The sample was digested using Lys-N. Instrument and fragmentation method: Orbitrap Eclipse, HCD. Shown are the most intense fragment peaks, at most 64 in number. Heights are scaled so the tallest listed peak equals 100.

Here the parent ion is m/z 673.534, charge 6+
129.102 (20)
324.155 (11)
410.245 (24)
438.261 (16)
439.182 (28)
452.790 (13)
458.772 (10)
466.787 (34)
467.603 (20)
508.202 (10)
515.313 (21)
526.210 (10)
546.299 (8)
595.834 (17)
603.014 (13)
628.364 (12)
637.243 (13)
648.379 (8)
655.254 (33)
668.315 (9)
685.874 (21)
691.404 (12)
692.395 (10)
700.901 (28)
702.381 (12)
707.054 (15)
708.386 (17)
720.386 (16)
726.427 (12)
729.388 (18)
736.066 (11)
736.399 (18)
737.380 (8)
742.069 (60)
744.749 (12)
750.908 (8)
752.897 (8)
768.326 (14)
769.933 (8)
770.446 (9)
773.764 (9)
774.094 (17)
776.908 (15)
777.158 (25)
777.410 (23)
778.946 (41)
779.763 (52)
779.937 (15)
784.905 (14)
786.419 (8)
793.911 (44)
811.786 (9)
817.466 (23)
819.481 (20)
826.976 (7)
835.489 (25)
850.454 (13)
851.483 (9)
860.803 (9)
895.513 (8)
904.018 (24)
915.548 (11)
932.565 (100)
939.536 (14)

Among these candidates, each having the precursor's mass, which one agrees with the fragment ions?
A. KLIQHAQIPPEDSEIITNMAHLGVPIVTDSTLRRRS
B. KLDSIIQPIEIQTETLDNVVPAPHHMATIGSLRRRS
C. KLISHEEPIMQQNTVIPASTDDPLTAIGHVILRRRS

A, sequence KLIQHAQIPPEDSEIITNMAHLGVPIVTDSTLRRRS.

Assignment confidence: confident, 99%
Identified fragments: {"internal PPE": 324.155, "b7²⁺": 410.245, "y7²⁺": 438.261, "internal PPED": 439.182, "b8²⁺": 466.787, "y12³⁺": 467.603, "b9²⁺": 515.313, "internal PPEDS": 526.210, "y9²⁺": 546.299, "y10²⁺": 595.834, "y16³⁺": 603.014, "b11²⁺": 628.364, "internal PPEDSE": 655.254, "b12²⁺": 685.874, "y12²⁺": 700.901, "y19³⁺": 708.386, "b13²⁺": 729.388, "y20³⁺": 742.069, "y14-H2O²⁺": 769.933, "y14²⁺": 778.946, "y21³⁺": 779.763, "b14-H2O²⁺": 784.905, "b14²⁺": 793.911, "y22³⁺": 817.466, "b7": 819.481, "y15-NH3²⁺": 826.976, "y15²⁺": 835.489, "b15²⁺": 850.454, "y16²⁺": 904.018, "b8-NH3": 915.548, "b8": 932.565, "y17²⁺": 939.536}